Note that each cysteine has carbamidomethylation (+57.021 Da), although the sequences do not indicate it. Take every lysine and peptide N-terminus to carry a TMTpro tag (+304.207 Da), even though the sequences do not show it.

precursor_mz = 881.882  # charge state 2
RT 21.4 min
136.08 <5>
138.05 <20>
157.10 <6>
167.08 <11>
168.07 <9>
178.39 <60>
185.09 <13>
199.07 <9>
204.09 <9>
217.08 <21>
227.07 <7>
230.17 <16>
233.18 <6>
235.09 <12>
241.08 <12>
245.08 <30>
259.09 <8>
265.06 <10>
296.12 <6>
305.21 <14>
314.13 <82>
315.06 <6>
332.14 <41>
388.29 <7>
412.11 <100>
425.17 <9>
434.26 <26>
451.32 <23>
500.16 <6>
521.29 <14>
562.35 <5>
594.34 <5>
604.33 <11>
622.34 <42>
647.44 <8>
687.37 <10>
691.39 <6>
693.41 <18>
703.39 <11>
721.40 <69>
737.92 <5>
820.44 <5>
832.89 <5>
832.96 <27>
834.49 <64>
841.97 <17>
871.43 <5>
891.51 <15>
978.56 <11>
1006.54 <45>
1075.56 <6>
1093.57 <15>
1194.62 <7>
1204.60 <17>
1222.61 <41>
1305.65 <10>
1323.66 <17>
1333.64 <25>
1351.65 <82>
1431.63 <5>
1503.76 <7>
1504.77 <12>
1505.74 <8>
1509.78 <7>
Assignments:
mz,ion
315.06,y2
412.11,y3
434.26,b1
521.29,b2
622.34,b3
721.40,b4
834.49,b5
891.51,b6
1006.54,b7
1093.57,b8
1222.61,b9
1351.65,b10
217.08,y2-H3PO4
314.13,y3-H3PO4
604.33,b3-H2O
703.39,b4-H2O
1075.56,b8-H2O
1204.60,b9-H2O
1333.64,b10-H2O
594.34,a3
693.41,a4
1194.62,a9
1323.66,a10
832.89,parent-H3PO4(2+)
241.08,EE-H2O internal
259.09,EE internal
265.06,PS(+79.97) internal
305.21,tag ion
Putative peptide: ESTVLGDSEEPS(+79.97)E, very high, 99%
Calculated mass: 1761.7518 Da | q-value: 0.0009 | Protein: Rab proteins geranylgeranyltransferase component A 1 (Chm, Q9QXG2) | Residues: 653-665 | Order not fixed by the main ion series: S12-E13

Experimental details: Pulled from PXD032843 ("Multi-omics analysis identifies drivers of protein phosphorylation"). The specimen is from Mus musculus. Conditions of this sample: strain: Collaborative Cross strains (mixed in multiplex); material: kidney; treatment: fasted 6 hours; extract: Fe-NTA phosphopeptide enrichment; multiplexed samples: male and female mice of 58 Collaborative Cross strains plus pooled reference. Digestion protease: trypsin. Fragmentation technique: HCD.